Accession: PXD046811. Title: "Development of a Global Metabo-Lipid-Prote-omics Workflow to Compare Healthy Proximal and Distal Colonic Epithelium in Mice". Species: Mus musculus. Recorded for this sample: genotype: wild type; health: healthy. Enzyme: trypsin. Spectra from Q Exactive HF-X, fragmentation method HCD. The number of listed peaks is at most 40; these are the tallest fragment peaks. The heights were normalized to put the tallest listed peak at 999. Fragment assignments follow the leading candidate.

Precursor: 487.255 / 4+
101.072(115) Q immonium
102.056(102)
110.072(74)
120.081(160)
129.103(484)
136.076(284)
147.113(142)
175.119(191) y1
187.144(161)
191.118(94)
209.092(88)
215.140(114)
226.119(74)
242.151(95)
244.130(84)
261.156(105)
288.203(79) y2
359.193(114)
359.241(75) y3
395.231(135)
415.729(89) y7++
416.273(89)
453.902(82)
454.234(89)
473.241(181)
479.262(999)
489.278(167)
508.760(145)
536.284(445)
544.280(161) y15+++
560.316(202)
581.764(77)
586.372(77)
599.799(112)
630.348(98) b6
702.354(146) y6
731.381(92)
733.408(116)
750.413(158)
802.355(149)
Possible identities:
* SKVSDLTQAANKNNDALR with an M+1 precursor | very likely, 85%
PTMs: none | Share of listed intensity explained: 15% | Cleavages seen: 7 of 17 | Measured neutral mass: 1944.991 Da (M+1 peak) | Stretches of unproven order: S1-V3, S4-L6, T7-N11, N13-D15